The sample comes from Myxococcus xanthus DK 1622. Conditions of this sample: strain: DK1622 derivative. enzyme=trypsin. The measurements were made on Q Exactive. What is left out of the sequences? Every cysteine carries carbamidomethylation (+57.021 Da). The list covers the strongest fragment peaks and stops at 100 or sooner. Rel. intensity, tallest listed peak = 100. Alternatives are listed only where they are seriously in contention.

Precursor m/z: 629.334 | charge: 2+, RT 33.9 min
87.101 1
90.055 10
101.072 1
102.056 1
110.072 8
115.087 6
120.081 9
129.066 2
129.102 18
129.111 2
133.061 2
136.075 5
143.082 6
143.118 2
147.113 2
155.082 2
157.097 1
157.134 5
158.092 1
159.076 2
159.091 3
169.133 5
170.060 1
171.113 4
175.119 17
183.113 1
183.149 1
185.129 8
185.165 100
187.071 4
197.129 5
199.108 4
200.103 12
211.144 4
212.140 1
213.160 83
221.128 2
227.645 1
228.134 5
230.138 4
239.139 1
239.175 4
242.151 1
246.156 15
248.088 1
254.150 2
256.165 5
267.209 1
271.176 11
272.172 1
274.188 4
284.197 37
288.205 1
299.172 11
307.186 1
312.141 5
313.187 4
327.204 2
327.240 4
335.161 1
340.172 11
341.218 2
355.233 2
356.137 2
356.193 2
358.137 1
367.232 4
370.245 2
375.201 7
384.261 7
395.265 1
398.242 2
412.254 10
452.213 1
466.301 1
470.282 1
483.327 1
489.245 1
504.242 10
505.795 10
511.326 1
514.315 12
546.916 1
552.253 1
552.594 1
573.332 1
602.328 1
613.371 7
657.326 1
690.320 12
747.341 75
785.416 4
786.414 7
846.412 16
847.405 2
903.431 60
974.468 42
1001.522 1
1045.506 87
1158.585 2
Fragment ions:
- 175.119: y1 +R
- 246.156: y2 +A
- 375.201: y3 +E
- 504.242: y4 +E
- 690.320: y5 +W
- 747.341: y6 +G
- 846.412: y7 +V
- 903.431: y8 +G
- 974.468: y9 +A
- 1045.506: y10 +A
- 1158.585: y11 +L
- 213.160: b2 +VL
- 284.197: b3 +A
- 355.233: b4 +A
- 412.254: b5 +G
- 511.326: b6 +V
- 158.092: y1-NH3
- 185.165: a2
- 327.240: a4
- 384.261: a5
- 483.327: a6
- 101.072: internal AG-CO
- 115.087: internal AA-CO
- 129.066: internal AG
- 129.102: internal GV-CO
- 143.082: internal AA
- 157.097: internal GV
- 157.134: internal LA-CO
- 185.129: internal LA
- 200.103: internal AAG
- 228.134: internal AGV
- 256.165: internal LAA
- 299.172: internal AAGV
- 313.187: internal LAAG
- 102.056: immonium E
- 159.091: immonium W
Proposed peptide: VLAAGVGWEEAR
Estimated confidence: 99%
Elemental formula: C56H88N16O17; Calculated monoisotopic mass: 1256.6513 Da; Bonds covered: 11 of 11; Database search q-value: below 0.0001; Taxon: Myxococcus xanthus; Neutral mass: 1256.653 Da; Order not shown by the fragments: none